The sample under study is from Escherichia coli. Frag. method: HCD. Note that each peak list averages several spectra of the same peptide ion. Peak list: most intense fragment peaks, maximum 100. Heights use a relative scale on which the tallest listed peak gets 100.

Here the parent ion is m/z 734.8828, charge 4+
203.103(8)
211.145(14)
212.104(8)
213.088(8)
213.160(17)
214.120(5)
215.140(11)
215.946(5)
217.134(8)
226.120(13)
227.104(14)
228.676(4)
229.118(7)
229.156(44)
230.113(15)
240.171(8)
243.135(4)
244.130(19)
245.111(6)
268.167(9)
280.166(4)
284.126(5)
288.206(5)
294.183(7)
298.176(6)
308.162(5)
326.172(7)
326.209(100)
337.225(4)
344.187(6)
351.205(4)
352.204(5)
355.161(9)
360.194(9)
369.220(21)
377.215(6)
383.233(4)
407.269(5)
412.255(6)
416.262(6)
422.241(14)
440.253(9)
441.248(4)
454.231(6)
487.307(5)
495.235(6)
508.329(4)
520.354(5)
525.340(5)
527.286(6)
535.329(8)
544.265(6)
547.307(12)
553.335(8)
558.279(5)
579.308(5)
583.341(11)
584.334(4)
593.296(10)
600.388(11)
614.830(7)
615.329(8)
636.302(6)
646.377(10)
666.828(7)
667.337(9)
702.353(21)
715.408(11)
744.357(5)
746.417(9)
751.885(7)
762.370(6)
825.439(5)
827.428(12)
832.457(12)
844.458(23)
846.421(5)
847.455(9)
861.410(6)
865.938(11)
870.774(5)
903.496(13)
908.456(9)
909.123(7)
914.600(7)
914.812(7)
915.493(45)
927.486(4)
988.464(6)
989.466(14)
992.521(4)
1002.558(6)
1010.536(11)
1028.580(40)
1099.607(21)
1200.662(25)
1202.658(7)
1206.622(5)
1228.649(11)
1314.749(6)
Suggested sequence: Q[Gln->pyro-Glu]AFHSAHVQPVFAVLDPVYTYTLPPR (good)
Calculated monoisotopic mass: 2935.5021 Da
Backbone bonds with an ion: 12 of 25
Protein match: NADPH-dependent aldehyde reductase YqhD (yqhD, Q46856)
Protein's organism: Escherichia coli
Order not fixed by the main ion series: Q1-V8, P10-V11, L15-D16, P17-V18, T22-L23, P24-R26
Peak annotations:
352.204 → y3-NH3
369.220 → y3
495.235 → b9^2
583.341 → y5
584.334 → y5 M+1
593.296 → b11^2
666.828 → b12^2
667.337 → b12^2 M+1
702.353 → b13^2
746.417 → y6
751.885 → b14^2
847.455 → y7
861.410 → b8
865.938 → b16^2
989.466 → b9
992.521 → y8-H2O
1010.536 → y8
1206.622 → y10